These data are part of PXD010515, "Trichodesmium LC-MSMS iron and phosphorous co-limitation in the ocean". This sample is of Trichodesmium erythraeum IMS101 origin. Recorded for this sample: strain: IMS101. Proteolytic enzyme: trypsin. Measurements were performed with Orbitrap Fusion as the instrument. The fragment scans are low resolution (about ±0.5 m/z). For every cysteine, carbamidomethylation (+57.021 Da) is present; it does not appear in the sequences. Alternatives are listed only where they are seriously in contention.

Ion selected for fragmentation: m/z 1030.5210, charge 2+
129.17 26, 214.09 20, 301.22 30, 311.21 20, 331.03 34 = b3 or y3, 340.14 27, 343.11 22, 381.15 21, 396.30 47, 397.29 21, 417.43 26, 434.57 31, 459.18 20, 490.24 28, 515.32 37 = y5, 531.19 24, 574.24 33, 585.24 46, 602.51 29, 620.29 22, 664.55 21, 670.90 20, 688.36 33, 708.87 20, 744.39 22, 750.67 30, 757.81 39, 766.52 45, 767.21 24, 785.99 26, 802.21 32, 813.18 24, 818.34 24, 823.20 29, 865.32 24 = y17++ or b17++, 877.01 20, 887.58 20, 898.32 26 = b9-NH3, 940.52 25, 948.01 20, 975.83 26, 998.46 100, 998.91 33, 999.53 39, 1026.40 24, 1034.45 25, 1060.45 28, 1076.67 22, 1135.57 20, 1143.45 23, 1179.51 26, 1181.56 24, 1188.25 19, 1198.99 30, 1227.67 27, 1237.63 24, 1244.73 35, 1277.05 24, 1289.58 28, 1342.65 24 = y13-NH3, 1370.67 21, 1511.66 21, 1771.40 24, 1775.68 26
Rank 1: KSDPGTDVDVCLSGNIAIAK (toss-up, 60%)
Neutral mass: 2059.027 Da